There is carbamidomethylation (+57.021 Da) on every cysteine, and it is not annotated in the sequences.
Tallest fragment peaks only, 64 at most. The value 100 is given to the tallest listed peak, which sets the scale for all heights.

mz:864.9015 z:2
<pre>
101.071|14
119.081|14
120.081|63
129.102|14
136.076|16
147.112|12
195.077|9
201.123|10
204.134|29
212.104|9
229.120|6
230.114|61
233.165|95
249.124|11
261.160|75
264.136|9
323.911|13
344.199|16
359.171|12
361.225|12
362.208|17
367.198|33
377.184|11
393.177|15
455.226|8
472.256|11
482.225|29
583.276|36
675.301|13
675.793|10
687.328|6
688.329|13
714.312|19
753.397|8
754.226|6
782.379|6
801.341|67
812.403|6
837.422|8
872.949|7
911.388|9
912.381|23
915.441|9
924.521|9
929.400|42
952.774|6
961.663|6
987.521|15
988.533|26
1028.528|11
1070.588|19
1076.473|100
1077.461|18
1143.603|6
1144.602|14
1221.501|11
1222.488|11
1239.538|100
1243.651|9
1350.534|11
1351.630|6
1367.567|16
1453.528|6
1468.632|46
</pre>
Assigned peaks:
147.112,y(1)
204.134,y(2)
367.198,y(3)
482.225,y(4)
583.276,y(5)
714.312,y(6)
801.341,y(7)
929.400,y(8)
1076.473,y(9)
1239.538,y(10)
1468.632,y(12)
261.160,b(2)
362.208,b(3)
129.102,y(1)-H2O
911.388,y(8)-H2O
912.381,y(8)-NH3
675.301,y(11)-H2O^2+
675.793,y(11)-NH3^2+
344.199,b(3)-H2O
472.256,b(4)-H2O
782.379,b(6)-H2O
233.165,a(2)
212.104,int(TQ-H2O)
230.114,int(TQ)
249.124,int(FT)
359.171,int(FTQ-H2O)
377.184,int(FTQ)
393.177,int(TQY)
101.071,imm. Q
120.081,imm. F
136.076,imm. Y
ID: LFTQYFQSMTDYGK - 0.99
Modified residues: none
Elemental formula: C80H113N17O24S
Theoretical neutral mass: 1727.7865 Da
Error: +1.1 ppm
Matched intensity: 75%
Bond coverage: 12 of 13
Protein: Apolipoprotein A-II (Apoa2, P09813)
Protein positions: 33-46
Organism: Mus musculus
Precursor neutral mass: 1727.788 Da
Specificity: one end was not made by the enzyme
Order taken from the database: L1-F2

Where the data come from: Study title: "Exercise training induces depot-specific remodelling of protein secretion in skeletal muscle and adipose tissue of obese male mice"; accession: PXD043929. The biological material was derived from Mus musculus. Sample details: material: visceral (epididymal) adipose tissue explant secretome; treatment: exercise training; health: obese; medium: EX-CELL 325 PF CHO serum-free medium. Proteolysis was carried out with trypsin.